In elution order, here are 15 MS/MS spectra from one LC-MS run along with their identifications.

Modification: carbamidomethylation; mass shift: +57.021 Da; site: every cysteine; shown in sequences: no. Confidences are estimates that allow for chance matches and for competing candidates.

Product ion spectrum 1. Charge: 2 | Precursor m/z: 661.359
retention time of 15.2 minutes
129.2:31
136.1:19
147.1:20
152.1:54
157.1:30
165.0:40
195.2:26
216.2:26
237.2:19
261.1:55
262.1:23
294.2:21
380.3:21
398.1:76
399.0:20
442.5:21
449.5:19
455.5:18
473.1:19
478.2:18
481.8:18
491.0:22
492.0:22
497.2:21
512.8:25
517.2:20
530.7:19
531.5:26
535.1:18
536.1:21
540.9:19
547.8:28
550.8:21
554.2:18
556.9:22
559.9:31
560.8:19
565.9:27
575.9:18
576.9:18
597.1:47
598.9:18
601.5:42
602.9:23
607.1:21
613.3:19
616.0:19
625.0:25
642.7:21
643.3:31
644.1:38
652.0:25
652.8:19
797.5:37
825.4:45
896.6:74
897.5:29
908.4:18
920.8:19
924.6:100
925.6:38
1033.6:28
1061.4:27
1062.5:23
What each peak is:
147.1  y1
261.1  y3
398.1  y4
497.2  y5
294.2  b2
825.4  b7
924.6  b8
1061.4  b9
559.9  b10++
129.2  a1 or y1-H2O
136.1  imm Y
399.0  y4 13C
925.6  b8 13C
1062.5  b9 13C
Sequence: RHPASYLVHGGK
Confidence: very strong, 99%
Alternative assignments: none
Mods: none | Elemental formula: C59H92N20O15 | Monoisotopic mass: 1320.7051 Da | Bond coverage: 6 of 11 | Precursor neutral mass: 1320.703 Da

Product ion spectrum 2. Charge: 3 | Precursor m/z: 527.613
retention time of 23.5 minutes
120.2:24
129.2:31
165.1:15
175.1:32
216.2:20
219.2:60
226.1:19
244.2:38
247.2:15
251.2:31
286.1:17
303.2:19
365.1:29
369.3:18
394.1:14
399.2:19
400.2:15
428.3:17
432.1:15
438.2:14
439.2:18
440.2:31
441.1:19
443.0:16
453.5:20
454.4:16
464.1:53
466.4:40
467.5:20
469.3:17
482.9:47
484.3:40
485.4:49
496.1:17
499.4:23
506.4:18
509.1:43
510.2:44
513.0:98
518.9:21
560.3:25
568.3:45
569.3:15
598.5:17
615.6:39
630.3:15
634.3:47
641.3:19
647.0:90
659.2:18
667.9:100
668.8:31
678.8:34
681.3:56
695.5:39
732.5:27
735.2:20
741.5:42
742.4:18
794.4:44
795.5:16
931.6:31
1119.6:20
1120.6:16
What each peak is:
175.1  y1
303.2  y2
440.2  y3
568.3  y4
681.3  y5
794.4  y6
931.6  y7
466.4  y7++
1119.6  y9
560.3  y9++
667.9  y11++
741.5  y12++
247.2  b2
394.1  b7++
286.1  y2-NH3
732.5  y12-H2O++
219.2  a2
569.3  y4 13C
795.5  y6 13C
1120.6  y9 13C
Sequence: VFSQSTHLIQHQR
Confidence: very strong, 99%
Alternative assignments: none
Mods: none | Elemental formula: C69H109N23O20 | Monoisotopic mass: 1579.8219 Da | Bond coverage: 10 of 12 | Precursor neutral mass: 1579.817 Da

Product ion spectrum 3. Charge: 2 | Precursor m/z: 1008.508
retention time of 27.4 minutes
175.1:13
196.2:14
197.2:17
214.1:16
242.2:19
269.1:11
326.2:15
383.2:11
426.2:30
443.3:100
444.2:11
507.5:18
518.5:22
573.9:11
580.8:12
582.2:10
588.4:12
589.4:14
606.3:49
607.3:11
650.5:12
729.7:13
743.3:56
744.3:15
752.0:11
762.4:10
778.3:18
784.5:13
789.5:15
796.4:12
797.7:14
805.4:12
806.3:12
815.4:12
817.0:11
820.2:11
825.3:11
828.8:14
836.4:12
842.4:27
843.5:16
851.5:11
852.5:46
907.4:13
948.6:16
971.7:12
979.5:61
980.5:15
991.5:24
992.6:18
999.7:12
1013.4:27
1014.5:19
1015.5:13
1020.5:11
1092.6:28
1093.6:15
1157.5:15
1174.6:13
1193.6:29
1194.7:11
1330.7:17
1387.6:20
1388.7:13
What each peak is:
175.1  y1
443.3  y4
606.3  y5
743.3  y6
842.4  y7
979.5  y8
1092.6  y9
1193.6  y10
1330.7  y11
1387.6  y12
242.2  b2
1174.6  b11
426.2  y4-NH3
326.2  b3-NH3
805.4  b8-H2O
907.4  b9-NH3
1020.5  b10-NH3
1157.5  b11-NH3
214.1  a2
999.7  prec-H2O++
444.2  y4 13C
607.3  y5 13C
744.3  y6 13C
843.5  y7 13C
980.5  y8 13C
1093.6  y9 13C
1194.7  y10 13C
1388.7  y12 13C
Sequence: QLTANTGHTIHVHYPGNR
Confidence: very strong, 99%
Alternative assignments: none
Mods: none | Elemental formula: C87H134N30O26 | Monoisotopic mass: 2015.0086 Da | Bond coverage: 11 of 17 | Precursor neutral mass: 2015.001 Da

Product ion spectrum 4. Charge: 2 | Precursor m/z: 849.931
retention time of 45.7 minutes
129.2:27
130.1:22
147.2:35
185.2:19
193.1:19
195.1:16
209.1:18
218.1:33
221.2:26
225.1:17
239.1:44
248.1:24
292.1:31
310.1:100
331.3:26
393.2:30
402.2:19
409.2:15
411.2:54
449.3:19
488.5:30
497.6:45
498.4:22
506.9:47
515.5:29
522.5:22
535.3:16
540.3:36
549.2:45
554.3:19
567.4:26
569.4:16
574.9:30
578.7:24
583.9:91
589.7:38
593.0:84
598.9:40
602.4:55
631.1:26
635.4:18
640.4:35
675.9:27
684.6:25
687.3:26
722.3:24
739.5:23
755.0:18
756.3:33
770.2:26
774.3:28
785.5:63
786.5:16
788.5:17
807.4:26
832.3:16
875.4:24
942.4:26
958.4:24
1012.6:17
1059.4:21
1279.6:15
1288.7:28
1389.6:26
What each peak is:
147.2  y1
218.1  y2
331.3  y3
402.2  y4
602.4  y6
739.5  y7
1012.6  y9
506.9  y9++
1288.7  y11
1389.6  y12
310.1  b3
411.2  b4
687.3  b6
774.3  b7
549.2  b9++
593.0  b10++
129.2  y1-H2O
292.1  b3-H2O
393.2  b4-H2O
540.3  b5-H2O
756.3  b7-H2O
942.4  b8-H2O
1279.6  b11-H2O
Sequence: TAHTFESWHSLALAK
Confidence: very strong, 99%
Alternative assignments: none
Mods: none | Elemental formula: C78H115N21O22 | Monoisotopic mass: 1697.8526 Da | Bond coverage: 11 of 14 | Precursor neutral mass: 1697.847 Da

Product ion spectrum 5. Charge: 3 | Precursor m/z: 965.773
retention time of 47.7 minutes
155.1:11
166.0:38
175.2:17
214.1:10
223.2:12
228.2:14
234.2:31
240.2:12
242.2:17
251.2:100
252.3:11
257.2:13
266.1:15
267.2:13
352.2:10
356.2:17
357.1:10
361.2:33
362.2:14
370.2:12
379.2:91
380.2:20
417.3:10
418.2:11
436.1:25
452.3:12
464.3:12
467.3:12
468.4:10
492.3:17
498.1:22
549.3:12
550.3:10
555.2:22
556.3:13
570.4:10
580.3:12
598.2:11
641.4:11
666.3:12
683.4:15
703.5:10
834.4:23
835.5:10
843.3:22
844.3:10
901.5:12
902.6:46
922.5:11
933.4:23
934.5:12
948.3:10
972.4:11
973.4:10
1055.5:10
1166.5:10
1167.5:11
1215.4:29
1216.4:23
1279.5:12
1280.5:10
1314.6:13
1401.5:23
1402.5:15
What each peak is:
175.2  y1
361.2  y3
498.1  y4
555.2  y5
683.4  y6
843.3  y7
972.4  y8
1279.5  y10
251.2  b2
379.2  b3
492.3  b4
549.3  b5
703.5  b7
352.2  b7++
834.4  b8
933.4  b9
467.3  b9++
666.3  y6-NH3
223.2  a2
464.3  a4
380.2  b3 13C
835.5  b8 13C
844.3  y7 13C
934.5  b9 13C
1280.5  y10 13C
Sequence: IHQIGPGMVQQIQSVCM(+15.99)ECQGHGER
Confidence: very strong, 99%
Alternative assignments: none
Mods: oxidation on M17 | Elemental formula: C117H191N39O39S4 | Monoisotopic mass: 2894.3044 Da | Bond coverage: 15 of 24 | Precursor neutral mass: 2894.297 Da

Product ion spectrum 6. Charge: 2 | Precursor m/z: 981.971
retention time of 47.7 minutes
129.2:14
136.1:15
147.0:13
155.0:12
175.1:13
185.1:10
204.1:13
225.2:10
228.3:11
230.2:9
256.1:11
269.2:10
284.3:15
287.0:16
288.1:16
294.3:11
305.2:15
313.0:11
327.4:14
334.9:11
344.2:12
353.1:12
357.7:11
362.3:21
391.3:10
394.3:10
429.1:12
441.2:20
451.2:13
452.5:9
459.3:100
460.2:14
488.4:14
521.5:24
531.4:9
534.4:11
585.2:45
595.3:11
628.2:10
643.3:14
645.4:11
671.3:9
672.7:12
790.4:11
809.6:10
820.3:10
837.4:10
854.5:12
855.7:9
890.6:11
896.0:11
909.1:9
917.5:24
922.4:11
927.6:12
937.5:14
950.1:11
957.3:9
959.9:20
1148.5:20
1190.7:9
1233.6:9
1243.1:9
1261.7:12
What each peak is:
147.0  y1
204.1  y2
305.2  y3
362.3  y4
459.3  y5
854.5  b8
1148.5  b10
1261.7  b11
129.2  y1-H2O
344.2  y4-H2O
441.2  y5-H2O
451.2  a4
136.1  imm Y
460.2  y5 13C
Sequence: LLDHTGGCMYISGVPGTGK
Confidence: strong, 90%
Alternative assignments: none
Mods: only the fixed ones | Elemental formula: C84H135N23O27S2 | Monoisotopic mass: 1961.9339 Da | Bond coverage: 8 of 18 | Precursor neutral mass: 1961.927 Da

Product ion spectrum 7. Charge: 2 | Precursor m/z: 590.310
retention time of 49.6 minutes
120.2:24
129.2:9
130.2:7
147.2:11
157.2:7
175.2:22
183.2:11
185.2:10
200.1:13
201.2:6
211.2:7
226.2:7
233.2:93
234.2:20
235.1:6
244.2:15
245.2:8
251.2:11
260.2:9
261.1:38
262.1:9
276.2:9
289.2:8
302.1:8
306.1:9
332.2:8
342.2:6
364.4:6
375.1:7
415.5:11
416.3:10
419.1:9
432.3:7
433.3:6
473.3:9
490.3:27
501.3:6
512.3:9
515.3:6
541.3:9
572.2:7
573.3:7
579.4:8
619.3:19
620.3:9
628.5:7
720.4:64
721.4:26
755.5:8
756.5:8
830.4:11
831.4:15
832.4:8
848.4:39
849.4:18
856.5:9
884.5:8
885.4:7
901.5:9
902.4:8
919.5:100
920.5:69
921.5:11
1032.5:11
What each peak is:
147.2  y1
432.3  y4
579.4  y5
375.1  b3
129.2  y1-H2O
831.4  b7-H2O
573.3  a5
260.2  b2 or y2
832.4  b7-H2O 13C
Sequence: VCDLIM(+15.99)TAIK
Confidence: strong, 90%
Alternative assignments: none
Mods: oxidation on M6 | Elemental formula: C50H90N12O16S2 | Monoisotopic mass: 1178.6039 Da | Bond coverage: 4 of 9 | Precursor neutral mass: 1178.605 Da

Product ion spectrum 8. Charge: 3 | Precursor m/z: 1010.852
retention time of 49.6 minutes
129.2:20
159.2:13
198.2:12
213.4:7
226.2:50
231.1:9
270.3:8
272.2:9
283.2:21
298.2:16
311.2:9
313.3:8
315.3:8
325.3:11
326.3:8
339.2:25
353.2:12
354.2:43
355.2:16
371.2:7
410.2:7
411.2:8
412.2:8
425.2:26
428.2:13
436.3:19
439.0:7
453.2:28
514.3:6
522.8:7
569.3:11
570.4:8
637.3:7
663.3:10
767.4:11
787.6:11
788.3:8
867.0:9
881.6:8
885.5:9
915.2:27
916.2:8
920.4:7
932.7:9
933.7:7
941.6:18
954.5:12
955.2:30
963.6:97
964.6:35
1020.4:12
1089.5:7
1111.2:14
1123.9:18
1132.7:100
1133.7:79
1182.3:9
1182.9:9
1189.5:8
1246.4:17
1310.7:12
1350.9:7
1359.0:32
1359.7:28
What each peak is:
272.2  y2
428.2  y3
787.6  y14++
915.2  y17++
963.6  y18++
1020.4  y19++
1132.7  y21++
1182.3  y22++
1246.4  y24++
1359.0  y26++
315.3  b2
412.2  b3
767.4  b7
1189.5  b23++
410.2  y3-H2O
411.2  y3-NH3
954.5  y18-H2O++
298.2  b2-NH3
569.3  a5
159.2  imm W
Sequence: KWPQGAVPQLPPSAPATSEMTTTPERPR
Confidence: strong, 90%
Alternative assignments: none
Mods: none | Elemental formula: C133H212N38O41S | Monoisotopic mass: 3029.5393 Da | Bond coverage: 12 of 27 | Precursor neutral mass: 3029.534 Da

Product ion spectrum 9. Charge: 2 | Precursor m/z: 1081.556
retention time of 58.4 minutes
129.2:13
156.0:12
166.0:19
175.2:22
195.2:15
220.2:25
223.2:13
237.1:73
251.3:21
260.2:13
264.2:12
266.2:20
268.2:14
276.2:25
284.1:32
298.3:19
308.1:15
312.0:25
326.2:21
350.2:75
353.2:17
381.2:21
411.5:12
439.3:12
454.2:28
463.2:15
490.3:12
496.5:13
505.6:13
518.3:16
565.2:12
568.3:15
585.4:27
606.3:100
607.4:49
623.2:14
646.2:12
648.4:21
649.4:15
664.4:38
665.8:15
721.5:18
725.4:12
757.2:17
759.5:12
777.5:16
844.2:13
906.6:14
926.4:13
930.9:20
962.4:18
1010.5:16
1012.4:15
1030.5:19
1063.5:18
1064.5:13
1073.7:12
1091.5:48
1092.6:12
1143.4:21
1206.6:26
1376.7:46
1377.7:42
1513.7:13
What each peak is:
454.2  y4
664.4  y6
777.5  y7
906.6  y8
312.0  b3
844.2  b8
1030.5  b10
1143.4  b11
759.5  y7-H2O
1012.4  b10-H2O
284.1  y2 or a3
Sequence: SSHCGSNNSVLLELPIGLHK
Confidence: very strong, 99%
Alternative assignments: none
Mods: only the fixed ones | Elemental formula: C92H152N28O30S | Monoisotopic mass: 2161.0950 Da | Bond coverage: 8 of 19 | Precursor neutral mass: 2161.097 Da

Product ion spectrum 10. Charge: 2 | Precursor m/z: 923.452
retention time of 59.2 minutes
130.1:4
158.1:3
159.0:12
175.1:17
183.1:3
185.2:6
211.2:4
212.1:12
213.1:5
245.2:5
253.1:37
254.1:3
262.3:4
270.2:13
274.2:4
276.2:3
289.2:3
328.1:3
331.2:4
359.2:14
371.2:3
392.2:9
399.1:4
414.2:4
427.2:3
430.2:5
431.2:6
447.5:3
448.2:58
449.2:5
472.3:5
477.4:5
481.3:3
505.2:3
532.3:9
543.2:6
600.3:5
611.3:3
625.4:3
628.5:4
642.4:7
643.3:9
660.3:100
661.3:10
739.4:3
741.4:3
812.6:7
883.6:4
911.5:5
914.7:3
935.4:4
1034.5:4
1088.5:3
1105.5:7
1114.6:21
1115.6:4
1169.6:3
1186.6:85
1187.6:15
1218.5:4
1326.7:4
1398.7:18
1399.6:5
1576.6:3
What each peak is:
175.1  y1
448.2  y3
660.3  y5
935.4  y7
1034.5  y8
1105.5  y9
1218.5  y10
1576.6  y13
270.2  b2
481.3  b4
628.5  b5
741.4  b6
812.6  b7
911.5  b8
1186.6  b10
1398.7  b12
158.1  y1-NH3
245.2  y2-NH3
430.2  y3-H2O
431.2  y3-NH3
643.3  y5-NH3
1088.5  y9-NH3
253.1  b2-NH3
611.3  b5-NH3
1169.6  b10-NH3
600.3  a5
883.6  a8
159.0  imm W
449.2  y3 13C
661.3  y5 13C
1187.6  b10 13C
1399.6  b12 13C
Sequence: LRPNFLAVCDPDWSR
Confidence: very strong, 99%
Alternative assignments: none
Mods: only the fixed ones | Elemental formula: C82H124N24O23S | Monoisotopic mass: 1844.8992 Da | Bond coverage: 9 of 14 | Precursor neutral mass: 1844.889 Da

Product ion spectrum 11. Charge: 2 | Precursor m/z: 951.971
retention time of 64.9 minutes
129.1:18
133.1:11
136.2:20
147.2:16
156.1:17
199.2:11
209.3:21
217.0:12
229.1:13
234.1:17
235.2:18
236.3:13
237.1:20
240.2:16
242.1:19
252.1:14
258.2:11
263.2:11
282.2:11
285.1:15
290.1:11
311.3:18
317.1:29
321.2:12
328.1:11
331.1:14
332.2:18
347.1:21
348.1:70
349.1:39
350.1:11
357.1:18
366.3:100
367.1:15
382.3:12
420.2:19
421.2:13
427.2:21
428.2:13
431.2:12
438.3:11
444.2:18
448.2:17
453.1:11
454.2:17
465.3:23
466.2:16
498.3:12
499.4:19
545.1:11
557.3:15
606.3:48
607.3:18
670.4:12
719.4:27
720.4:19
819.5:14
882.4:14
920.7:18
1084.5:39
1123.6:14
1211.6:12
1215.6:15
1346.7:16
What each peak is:
147.2  y1
317.1  y3
606.3  y5
719.4  y6
882.4  y7
1123.6  y10
229.1  b2
366.3  b3
465.3  b4
129.1  y1-H2O
348.1  b3-H2O
448.2  b4-NH3
819.5  b8-H2O
136.2  imm Y
367.1  b3 13C
607.3  y5 13C
Sequence: NNHVLDSGLAYICEGLK
Confidence: very strong, 99%
Alternative assignments: none
Mods: only the fixed ones | Elemental formula: C82H131N23O27S | Monoisotopic mass: 1901.9305 Da | Bond coverage: 9 of 16 | Precursor neutral mass: 1901.927 Da

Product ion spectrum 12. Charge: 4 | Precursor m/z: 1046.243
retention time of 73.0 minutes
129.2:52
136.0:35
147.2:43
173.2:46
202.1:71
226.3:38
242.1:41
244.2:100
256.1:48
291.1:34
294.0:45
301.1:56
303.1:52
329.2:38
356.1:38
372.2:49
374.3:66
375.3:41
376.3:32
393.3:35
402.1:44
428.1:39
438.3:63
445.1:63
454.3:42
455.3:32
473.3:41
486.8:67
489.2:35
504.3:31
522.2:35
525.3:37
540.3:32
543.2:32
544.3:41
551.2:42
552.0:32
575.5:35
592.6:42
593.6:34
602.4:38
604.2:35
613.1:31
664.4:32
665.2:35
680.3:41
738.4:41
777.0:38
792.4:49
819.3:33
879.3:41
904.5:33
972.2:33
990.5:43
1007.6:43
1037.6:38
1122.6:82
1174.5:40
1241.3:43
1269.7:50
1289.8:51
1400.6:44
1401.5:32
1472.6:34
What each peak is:
147.2  y1
244.2  y2
372.2  y4
1122.6  y10
1241.3  y23++
1289.8  y24++
202.1  b2
303.1  b3
819.3  b8
136.0  imm Y
Sequence: SNTQGPAYSHLTEFAPPPTPMVDHLVASNPFEDDFGAPK
Confidence: strong, 90%
Alternative assignments: none
Mods: none | Elemental formula: C188H273N47O60S | Monoisotopic mass: 4180.9477 Da | Bond coverage: 9 of 38 | Precursor neutral mass: 4180.943 Da

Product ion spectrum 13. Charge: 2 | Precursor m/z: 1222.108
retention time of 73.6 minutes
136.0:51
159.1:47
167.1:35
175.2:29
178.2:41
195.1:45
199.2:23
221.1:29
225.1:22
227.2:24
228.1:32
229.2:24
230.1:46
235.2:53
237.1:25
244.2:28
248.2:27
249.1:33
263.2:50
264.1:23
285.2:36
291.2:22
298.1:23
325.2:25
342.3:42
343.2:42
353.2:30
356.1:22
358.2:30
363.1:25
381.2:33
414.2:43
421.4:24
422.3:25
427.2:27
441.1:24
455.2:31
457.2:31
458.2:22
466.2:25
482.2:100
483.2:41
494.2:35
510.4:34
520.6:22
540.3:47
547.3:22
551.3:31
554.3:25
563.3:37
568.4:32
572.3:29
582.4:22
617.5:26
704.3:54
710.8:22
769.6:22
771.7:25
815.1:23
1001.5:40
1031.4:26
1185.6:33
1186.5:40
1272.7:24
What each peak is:
248.2  y2
363.1  y3
510.4  y4
704.3  y6
1031.4  y9
227.2  b2
568.4  b5
356.1  b3-H2O
199.2  a2
Sequence: LLFGHSTEGDILELVDGHFDTK
Confidence: strong, 90%
Alternative assignments: none
Mods: none | Elemental formula: C110H167N27O36 | Monoisotopic mass: 2442.2067 Da | Bond coverage: 7 of 21 | Precursor neutral mass: 2442.201 Da

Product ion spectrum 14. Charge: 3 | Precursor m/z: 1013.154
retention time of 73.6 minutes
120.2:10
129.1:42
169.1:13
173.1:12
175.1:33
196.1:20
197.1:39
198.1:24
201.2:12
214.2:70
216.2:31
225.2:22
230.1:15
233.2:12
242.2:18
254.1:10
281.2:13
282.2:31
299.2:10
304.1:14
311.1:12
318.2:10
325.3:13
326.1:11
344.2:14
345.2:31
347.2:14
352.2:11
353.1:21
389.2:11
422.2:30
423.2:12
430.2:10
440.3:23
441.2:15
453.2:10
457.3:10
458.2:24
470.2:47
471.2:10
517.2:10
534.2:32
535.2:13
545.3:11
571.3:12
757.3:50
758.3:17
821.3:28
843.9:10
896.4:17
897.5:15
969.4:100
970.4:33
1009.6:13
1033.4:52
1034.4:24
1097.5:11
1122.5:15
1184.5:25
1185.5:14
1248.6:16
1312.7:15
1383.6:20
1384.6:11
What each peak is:
175.1  y1
534.2  y4
821.3  y7
1033.4  y9
1248.6  y11
242.2  b2
299.2  b3
457.3  b5
225.2  b2-NH3
281.2  b3-H2O
282.2  b3-NH3
352.2  b4-H2O
353.1  b4-NH3
440.3  b5-NH3
896.4  b9-H2O
1009.6  b10-H2O
1122.5  b11-H2O
214.2  a2
517.2  y9++ or y4-NH3
535.2  y4 13C
1034.4  y9 13C
Sequence: QIGASLNDDILFGVFAQSKPDSAEPM(+15.99)DR
Confidence: strong, 90%
Alternative assignments: none
Mods: oxidation on M26 | Elemental formula: C131H205N35O46S | Monoisotopic mass: 3036.4499 Da | Bond coverage: 8 of 27 | Precursor neutral mass: 3036.440 Da

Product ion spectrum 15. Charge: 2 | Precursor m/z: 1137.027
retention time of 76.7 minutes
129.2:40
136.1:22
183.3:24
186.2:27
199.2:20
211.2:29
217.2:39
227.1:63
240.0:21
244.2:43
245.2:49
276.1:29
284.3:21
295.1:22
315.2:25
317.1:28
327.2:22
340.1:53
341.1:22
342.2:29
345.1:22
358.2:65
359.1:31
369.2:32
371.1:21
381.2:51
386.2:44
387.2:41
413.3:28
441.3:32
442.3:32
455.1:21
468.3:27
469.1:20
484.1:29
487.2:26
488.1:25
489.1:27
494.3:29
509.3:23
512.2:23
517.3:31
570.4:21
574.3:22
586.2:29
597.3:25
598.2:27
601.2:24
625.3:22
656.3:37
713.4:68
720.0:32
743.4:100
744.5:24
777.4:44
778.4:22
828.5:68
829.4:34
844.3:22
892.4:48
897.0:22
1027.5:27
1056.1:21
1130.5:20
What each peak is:
276.1  y2
517.3  y4
743.4  y6
844.3  y7
245.2  b2
358.2  b3
489.1  b4
1027.5  b8
227.1  b2-H2O
340.1  b3-H2O
217.2  a2
574.3  a5
136.1  imm Y
744.5  y6 13C
Sequence: FPLMLDM(+15.99)YELCTPELQEK
Confidence: strong, 85%
Alternative assignments: FPLM(+15.99)LDMYELCTPELQEK (very weak, 10%)
The site of the modification is ambiguous.
Mods: oxidation on M7 | Elemental formula: C101H157N21O32S3 | Monoisotopic mass: 2272.0466 Da | Bond coverage: 8 of 17 | Precursor neutral mass: 2272.039 Da

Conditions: Source organism: Homo sapiens. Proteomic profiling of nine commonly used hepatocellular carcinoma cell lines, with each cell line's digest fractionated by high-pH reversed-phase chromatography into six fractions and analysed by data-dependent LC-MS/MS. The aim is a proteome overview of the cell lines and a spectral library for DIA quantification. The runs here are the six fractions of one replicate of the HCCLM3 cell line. Recorded for this sample: run type: fraction series; strain: HCCLM3; material: cultured cells; health: hepatocellular carcinoma; medium: DMEM with 10% fetal bovine serum; extract: whole-cell lysate tryptic peptides, high-pH reversed-phase fractionated; fraction: 6. The protein sample was treated with trypsin for digestion. Spectra were recorded on Q Exactive HF using HCD fragmentation. Fragment masses are of low resolution, good to about 0.5 m/z.